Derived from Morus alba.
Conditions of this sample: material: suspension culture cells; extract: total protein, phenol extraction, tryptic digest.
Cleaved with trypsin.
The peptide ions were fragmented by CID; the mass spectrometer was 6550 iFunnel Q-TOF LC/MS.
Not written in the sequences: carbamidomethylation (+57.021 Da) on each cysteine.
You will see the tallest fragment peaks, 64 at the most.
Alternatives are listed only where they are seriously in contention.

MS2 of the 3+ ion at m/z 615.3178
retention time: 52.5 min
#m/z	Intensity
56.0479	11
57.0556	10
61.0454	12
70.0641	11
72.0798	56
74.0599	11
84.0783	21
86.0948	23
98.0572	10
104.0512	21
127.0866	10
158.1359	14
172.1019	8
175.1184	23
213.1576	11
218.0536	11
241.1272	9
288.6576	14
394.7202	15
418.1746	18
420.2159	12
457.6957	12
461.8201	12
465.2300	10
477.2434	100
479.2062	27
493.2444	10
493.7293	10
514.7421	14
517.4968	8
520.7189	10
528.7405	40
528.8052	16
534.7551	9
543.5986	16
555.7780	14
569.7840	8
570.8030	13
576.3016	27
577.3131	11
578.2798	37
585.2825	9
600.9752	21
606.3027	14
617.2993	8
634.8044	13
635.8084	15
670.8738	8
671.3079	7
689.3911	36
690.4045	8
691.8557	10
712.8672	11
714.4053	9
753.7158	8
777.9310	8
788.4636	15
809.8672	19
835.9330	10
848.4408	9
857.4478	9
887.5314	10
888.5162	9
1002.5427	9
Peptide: [Carbamyl]-MDKSTVHDVVLVGGSTR
Probability: 80%
Other possibilities: other - 20%
Peak identities: 175.1184: y1+ | 420.2159: y4+ | 477.2434: y5+ | 576.3016: y6+ | 288.6576: y6++ | 689.3911: y7+ | 788.4636: y8+ | 887.5314: y9+ | 1002.5427: y10+ | 777.9310: y15++ | 418.1746: b3+ | 479.2062: b8++ | 528.7405: b9++ | 578.2798: b10++ | 712.8672: b13++ | 213.1576: int. VL | 72.0798: Imm-V | 74.0599: Imm-T | 86.0948: Imm-L/I | 104.0512: Imm-M